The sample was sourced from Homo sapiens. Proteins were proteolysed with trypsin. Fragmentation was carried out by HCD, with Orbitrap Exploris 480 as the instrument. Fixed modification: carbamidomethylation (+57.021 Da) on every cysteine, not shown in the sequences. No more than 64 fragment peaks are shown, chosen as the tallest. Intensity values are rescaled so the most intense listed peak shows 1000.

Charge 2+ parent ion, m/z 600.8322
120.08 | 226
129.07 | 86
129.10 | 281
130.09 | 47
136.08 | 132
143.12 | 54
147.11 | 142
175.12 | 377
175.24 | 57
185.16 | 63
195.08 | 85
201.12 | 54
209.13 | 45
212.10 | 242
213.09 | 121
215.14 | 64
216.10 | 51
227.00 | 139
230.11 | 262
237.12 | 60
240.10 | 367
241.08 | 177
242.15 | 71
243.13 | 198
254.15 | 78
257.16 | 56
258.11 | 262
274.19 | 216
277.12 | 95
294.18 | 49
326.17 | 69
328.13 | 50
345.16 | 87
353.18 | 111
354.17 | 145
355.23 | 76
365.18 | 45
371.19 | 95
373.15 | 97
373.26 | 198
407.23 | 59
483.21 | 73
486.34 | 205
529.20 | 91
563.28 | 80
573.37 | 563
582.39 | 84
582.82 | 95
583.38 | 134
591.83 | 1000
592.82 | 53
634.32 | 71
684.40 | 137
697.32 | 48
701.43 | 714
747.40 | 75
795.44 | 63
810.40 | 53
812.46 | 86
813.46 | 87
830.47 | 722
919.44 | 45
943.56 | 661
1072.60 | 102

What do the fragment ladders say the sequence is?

At charge 2+, a precursor m/z of 600.8322 gives a neutral mass of 1199.650 Da.

In the y series, reading runs from the C-terminus and begins at water plus a proton (19.018):
y1 175.12: +156.10 = R
y2 274.19: +99.07 = V
y3 373.26: +99.07 = V
y4 486.34: +113.08 = L/I
y5 573.37: +87.03 = S
y6 701.43: +128.06 = Q
y7 830.47: +129.04 = E
y8 943.56: +113.09 = L/I
y9 1072.60: +129.04 = E
Taking the last y ion from MH+ leaves 128.06 = Q

b series from the N-terminal end, starting value H+ (1.007):
b2 258.11: +257.10 = a gap, perhaps A + W, or C(+57.02) + P, or E + Q
b3 371.19: +113.08 = L/I

matched_peptide = QELEQSLVVR; calculated_mass = 1199.651 Da. The steps do not tell L from I, so the letters chosen there are not shown by the ladders.

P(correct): 0.99
Assignments: prec-H2O 2+ (591.83), y(7) (830.47), y(6) (701.43), y(8) (943.56), y(5) (573.37), y(1) (175.12), b(2)-H2O (240.10), a(2) (230.11), b(2) (258.11), y(2) (274.19), y(4) (486.34), internal EL (243.13), y(3) (373.26), b(2)-NH3 (241.08), b(3)-NH3 (354.17), y(6)-NH3 (684.40), b(3)-H2O (353.18), y(9) (1072.60), b(3) (371.19), y(7)-H2O 13C (813.46), y(7)-H2O (812.46), b(4)-NH3 (483.21), internal EL-CO (215.14), y(7)-NH3 2+ (407.23), y(2)-NH3 (257.16), internal SL (201.12), b(7)-H2O (810.40), internal QS (216.10), b(6)-H2O (697.32)